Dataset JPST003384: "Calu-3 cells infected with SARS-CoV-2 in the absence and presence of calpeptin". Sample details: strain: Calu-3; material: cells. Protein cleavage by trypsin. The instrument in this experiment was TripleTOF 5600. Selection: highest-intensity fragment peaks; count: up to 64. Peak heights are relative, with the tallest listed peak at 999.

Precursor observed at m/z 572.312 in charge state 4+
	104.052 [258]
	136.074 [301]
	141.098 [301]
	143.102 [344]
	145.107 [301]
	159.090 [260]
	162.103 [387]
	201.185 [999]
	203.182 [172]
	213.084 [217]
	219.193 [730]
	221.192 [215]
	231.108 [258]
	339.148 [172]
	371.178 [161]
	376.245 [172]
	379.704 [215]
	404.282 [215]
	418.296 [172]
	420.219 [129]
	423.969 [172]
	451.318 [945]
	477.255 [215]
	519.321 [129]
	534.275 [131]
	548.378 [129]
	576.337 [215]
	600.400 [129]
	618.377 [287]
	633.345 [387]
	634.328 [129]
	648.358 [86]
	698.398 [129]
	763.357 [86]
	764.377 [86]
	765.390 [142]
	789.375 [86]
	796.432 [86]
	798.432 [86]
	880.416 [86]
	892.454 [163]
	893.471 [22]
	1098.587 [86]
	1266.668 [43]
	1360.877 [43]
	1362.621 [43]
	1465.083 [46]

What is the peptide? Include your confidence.
#1 [iTRAQ8plex]-GDVGMAGVAIDTVEDTK[iTRAQ8plex], 90%

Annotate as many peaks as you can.
Imm-M 104.052
y1 451.318
b2 477.255
b3 576.337
b4 633.345
y9++ 648.358
b5 764.377
y4 796.432
b7 892.454

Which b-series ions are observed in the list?
b2, b3, b4, b5 and b7.

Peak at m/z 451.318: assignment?
m/z 451.318 is due to y1, that is, the last residue (K), charge 1+.

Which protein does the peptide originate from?
Methylmalonyl-CoA mutase, mitochondrial (MMUT, P22033), residues 155 to 171.

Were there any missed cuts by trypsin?
The peptide contains none.